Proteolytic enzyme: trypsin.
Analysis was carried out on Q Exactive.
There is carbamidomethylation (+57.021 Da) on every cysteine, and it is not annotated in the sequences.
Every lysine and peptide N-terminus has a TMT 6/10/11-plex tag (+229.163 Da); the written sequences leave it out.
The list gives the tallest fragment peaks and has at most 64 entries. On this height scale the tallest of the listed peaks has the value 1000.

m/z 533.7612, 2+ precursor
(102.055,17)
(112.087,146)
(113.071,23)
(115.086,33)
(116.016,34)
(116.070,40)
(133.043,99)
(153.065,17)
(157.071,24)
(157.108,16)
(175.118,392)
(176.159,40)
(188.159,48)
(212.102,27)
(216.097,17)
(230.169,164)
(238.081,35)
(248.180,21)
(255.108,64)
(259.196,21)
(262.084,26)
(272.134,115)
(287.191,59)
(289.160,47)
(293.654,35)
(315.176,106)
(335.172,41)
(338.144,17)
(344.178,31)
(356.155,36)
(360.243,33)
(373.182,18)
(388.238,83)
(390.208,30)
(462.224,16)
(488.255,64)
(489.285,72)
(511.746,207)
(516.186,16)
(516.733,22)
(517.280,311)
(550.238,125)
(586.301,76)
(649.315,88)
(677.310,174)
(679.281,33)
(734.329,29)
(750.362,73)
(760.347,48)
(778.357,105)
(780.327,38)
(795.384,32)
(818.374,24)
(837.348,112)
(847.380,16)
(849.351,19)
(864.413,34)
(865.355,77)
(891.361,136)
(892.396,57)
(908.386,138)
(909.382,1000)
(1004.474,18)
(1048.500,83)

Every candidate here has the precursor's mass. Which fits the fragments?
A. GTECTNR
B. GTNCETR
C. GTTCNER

A = GTECTNR. Counting the matched b and y ions gives 12 for A, 6 for B and 8 for C.

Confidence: 99%
Fragment annotation: [(175.118, "y1"), (517.280, "b3"), (677.310, "b4"), (230.169, "whole tag"), (112.087, "Imm-R-NH3"), (550.238, "y4"), (272.134, "y2-NH3"), (778.357, "b5"), (133.043, "Imm-C(cam)"), (649.315, "a4"), (388.238, "b2"), (750.362, "a5"), (489.285, "a3"), (287.191, "b1"), (892.396, "b6"), (760.347, "b5-H2O"), (289.160, "y2"), (780.327, "y6"), (360.243, "a2"), (679.281, "y5"), (390.208, "y3"), (259.196, "a1"), (373.182, "y3-NH3"), (102.055, "Imm-E"), (157.108, "y1-H2O")]